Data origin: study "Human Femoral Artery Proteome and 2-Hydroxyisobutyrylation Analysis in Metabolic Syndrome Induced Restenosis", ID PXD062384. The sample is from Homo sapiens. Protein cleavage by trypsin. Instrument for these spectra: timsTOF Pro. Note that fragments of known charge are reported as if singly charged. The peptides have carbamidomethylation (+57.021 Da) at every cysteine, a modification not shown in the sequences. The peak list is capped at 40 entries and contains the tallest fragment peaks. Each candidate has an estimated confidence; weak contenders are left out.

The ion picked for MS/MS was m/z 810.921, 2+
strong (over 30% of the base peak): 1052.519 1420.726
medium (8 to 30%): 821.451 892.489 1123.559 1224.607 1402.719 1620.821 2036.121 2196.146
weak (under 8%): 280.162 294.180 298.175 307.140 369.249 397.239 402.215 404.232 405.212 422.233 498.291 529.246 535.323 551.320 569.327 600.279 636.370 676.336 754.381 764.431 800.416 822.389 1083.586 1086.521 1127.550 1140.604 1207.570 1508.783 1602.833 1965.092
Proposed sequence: LSPVTACAGQTLQFK (confidence 99%)
PTMs: only the fixed ones | Theoretical neutral mass: 1619.8341 Da | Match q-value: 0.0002 | From protein: NHL repeat-containing protein 2 (NHLRC2, Q8NBF2) | Protein's organism: Homo sapiens | Stretches of unproven order: F14-K15
Matched peaks: 1420.726 -> y13, 1052.519 -> y9, 1224.607 -> y11, 821.451 -> y7, 1123.559 -> y10, 892.489 -> y8, 1402.719 -> y13-H2O, 636.370 -> y5, 754.381 -> y14++, 764.431 -> y6, 569.327 -> b6, 535.323 -> y4, 405.212 -> y3-NH3, 280.162 -> b3-H2O, 600.279 -> int PVTACA, 551.320 -> b6-H2O, 298.175 -> b3, 404.232 -> y3-H2O, 369.249 -> a4, 422.233 -> y3, 498.291 -> b5, 397.239 -> b4, 529.246 -> int PVTAC, 1086.521 -> b11, 1207.570 -> y11-NH3, 294.180 -> y2